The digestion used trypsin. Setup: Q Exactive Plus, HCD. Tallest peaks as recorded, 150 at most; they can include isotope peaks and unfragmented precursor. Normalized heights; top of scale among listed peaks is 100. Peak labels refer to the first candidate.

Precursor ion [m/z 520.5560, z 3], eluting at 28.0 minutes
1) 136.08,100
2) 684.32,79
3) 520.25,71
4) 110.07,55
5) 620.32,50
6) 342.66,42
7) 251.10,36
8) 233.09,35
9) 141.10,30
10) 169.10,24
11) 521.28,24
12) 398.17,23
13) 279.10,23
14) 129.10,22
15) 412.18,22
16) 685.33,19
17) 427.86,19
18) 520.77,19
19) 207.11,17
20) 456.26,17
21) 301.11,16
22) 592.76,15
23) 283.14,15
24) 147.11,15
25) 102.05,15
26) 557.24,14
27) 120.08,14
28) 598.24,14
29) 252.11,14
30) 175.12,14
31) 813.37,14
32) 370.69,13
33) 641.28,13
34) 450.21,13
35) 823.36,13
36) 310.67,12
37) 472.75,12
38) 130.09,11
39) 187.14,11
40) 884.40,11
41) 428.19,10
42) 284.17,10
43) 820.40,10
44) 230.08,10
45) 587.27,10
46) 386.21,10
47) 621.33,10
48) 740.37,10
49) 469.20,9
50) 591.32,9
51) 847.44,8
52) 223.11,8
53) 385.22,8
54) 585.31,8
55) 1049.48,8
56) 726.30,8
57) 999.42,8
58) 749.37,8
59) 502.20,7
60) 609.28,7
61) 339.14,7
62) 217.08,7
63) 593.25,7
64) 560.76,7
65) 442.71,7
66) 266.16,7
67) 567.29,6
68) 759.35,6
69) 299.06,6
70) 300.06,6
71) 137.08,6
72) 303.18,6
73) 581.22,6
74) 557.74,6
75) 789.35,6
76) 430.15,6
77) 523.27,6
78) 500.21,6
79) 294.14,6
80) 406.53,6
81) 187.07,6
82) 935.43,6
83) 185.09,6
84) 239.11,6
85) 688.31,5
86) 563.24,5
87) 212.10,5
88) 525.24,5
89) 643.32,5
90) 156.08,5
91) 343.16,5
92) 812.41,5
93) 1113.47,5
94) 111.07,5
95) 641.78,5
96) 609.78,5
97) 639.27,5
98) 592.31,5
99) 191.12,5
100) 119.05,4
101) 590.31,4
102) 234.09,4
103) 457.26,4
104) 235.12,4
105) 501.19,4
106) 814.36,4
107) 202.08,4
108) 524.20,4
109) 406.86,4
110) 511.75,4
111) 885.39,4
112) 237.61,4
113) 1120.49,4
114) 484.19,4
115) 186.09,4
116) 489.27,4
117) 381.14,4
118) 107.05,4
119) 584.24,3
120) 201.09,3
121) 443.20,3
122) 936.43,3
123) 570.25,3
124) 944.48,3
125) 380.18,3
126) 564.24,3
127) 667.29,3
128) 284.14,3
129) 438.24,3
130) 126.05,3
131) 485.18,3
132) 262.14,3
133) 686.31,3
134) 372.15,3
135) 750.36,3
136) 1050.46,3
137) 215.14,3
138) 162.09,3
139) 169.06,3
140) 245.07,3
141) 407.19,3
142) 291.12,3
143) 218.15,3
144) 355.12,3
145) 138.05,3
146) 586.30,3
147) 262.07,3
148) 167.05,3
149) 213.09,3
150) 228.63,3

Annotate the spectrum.
imm(Y) (136.08); y5 (684.32); imm(H) (110.07); y5-64 (620.32); y5^2 (342.66); a2 (251.10); int DPAN (398.17); b2 (279.10); y5 13C (685.33); y11^3 (427.86); int AND (301.11); y10^2 (592.76); int PAN (283.14); imm(E) (102.05); y9^2 (557.24); int PANDAE (598.24); a2 13C (252.11); y1 (175.12); y6 (813.37); y11^2 (641.28); y3 (450.21); y5-64^2 (310.67); y7 (884.40); y11^3 13C (428.19); y7-64 (820.40); y4 (587.27); y3-64 (386.21); y5-64 13C (621.33); int PANDA (469.20); y9-64 (1049.48); y8 (999.42); y6-64 (749.37); y11-64^2 (609.28); y10^2 13C (593.25); y10-64^2 (560.76); y7^2 (442.71); imm(Y) 13C (137.08); y2 (303.18); y9^2 13C (557.74); y4-64 (523.27); y8^2 (500.21); y4^2 (294.14); y8-64 (935.43); y5^2 13C (343.16); y9 (1113.47); imm(H) 13C (111.07); y11-64^2 13C (609.78); y6 13C (814.36); y10-17^2 (584.24); y7^2 13C (443.20); y8-64 13C (936.43); y4-17 (570.25); y5-17 (667.29); int PAN 13C (284.14); y4-64^2 (262.14); int ANDA (372.15); y6-64 13C (750.36); y6^2 (407.19)

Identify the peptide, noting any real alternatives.
- YDPANDAEPHM(ox)QR, high, 99%